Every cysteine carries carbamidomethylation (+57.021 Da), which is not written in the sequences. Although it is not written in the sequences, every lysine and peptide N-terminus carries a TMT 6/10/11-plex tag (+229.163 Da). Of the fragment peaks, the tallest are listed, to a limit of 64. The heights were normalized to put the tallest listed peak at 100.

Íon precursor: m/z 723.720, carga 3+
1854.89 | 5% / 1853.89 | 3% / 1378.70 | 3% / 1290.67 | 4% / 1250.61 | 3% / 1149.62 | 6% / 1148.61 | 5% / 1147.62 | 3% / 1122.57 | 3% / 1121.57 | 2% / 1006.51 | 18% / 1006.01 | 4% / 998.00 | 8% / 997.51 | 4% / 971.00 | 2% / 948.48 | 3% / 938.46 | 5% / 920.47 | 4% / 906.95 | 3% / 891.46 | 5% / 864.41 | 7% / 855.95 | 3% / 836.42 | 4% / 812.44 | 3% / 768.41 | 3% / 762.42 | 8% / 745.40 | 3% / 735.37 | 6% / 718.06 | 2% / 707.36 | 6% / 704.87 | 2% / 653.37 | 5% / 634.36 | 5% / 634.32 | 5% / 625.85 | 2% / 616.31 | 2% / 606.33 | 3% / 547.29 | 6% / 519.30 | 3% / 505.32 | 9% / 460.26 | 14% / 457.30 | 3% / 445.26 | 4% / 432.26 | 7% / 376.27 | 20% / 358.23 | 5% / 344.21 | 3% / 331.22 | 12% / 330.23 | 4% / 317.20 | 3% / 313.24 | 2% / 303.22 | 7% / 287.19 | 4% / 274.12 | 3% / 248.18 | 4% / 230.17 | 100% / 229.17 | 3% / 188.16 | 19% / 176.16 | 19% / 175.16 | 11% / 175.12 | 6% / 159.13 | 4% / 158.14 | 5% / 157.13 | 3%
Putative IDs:
#1 TESSTEGKEQEEK	99%
Molecular formula: C82[13C]12H156N19[15N]3O35; Share of listed intensity explained: 52%; Cleavages seen: 11 of 12; Protein: Matrin-3 (MATR3, P43243); Position in protein: 618-630; Species: Homo sapiens
Assignments: y_1 at 376.27, y_2 at 505.32, y_3 at 634.36, y_4 at 762.42, y_5 at 891.46, y_7(2+) at 653.37, b_1 at 331.22, b_2 at 460.26, b_3 at 547.29, b_4 at 634.32, b_5 at 735.37, b_6 at 864.41, b_10(2+) at 768.41, y_4-17 at 745.40, b_4-18 at 616.31, a_1 at 303.22, a_2 at 432.26, a_3 at 519.30, a_4 at 606.33, a_6 at 836.42, intact tag at 230.17

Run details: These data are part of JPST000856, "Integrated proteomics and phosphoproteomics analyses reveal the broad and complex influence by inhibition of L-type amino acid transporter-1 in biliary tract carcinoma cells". Biological source: Homo sapiens. Recorded for this sample: strain: KKU-213; material: biliary tract cancer cells; extract: whole proteome. Cleavage enzyme: trypsin. Spectra from Q Exactive.